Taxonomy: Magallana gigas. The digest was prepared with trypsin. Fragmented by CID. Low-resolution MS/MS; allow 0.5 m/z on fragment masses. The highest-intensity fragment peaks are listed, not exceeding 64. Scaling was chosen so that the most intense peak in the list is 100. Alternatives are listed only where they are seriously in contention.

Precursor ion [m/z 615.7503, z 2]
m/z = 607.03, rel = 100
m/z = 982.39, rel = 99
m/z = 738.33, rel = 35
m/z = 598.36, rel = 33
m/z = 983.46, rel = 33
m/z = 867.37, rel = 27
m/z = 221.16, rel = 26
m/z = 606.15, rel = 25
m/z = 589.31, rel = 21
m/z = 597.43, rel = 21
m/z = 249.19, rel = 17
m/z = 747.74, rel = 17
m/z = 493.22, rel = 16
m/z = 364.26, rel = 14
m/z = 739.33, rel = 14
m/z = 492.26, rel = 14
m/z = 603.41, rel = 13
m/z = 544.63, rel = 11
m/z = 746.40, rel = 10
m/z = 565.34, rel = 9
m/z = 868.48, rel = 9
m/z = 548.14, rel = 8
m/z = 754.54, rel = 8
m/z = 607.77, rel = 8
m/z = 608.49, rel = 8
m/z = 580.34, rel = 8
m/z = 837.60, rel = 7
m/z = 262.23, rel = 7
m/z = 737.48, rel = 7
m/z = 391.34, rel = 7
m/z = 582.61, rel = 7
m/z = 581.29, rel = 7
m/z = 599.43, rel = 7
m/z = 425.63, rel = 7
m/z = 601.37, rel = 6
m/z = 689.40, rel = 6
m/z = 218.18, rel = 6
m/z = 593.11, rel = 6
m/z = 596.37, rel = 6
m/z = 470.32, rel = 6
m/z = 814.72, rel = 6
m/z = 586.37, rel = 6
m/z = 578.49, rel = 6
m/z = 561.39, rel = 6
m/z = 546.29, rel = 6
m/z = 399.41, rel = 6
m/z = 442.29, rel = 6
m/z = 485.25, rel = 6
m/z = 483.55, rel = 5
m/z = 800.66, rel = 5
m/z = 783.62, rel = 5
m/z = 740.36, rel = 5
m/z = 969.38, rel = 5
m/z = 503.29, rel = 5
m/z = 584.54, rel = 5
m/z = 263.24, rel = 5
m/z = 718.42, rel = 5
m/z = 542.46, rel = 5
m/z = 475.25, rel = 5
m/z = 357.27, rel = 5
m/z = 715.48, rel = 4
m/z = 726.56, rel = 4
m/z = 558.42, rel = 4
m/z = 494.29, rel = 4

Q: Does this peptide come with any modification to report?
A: No reportable modification.

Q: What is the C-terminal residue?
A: Residue: arginine (R).

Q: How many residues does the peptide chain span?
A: A total of 10 residues.

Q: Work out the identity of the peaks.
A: y(2) +SR 262.23 | y(3) +E 391.34 | y(4) +T 492.26 | y(6) +MD 738.33 | y(7) +E 867.37 | y(8) +D 982.39 | y(9)^2+ +F 565.34 | b(2) +TF 249.19 | b(3) +D 364.26 | b(4) +E 493.22 | b(6) +MD 739.33 | b(8) +TE 969.38 | y(5)-H2O 589.31 | b(5)-H2O 606.15 | a(2) 221.16 | prec-H2O^2+ 607.03 | b(4) M+1 494.29 | b(6) M+1 740.36 | y(7) M+1 868.48 | y(8) M+1 983.46

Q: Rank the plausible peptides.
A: TFDEMDTESR (confidence 99%)

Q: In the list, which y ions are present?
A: y2, y3, y4, y6, y7, y8 and y9.

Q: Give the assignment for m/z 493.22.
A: Ion: b(4). m/z: 493.22. Corresponds to the first 4 residues (TFDE), charge 1+.

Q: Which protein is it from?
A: Uncharacterized protein (A0A8W8JSF3), residues 20 to 29; number of other genes with the same peptide: 2.

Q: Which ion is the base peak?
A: The signal at m/z 607.03 is annotated prec-H2O^2+: the whole peptide after loss of water.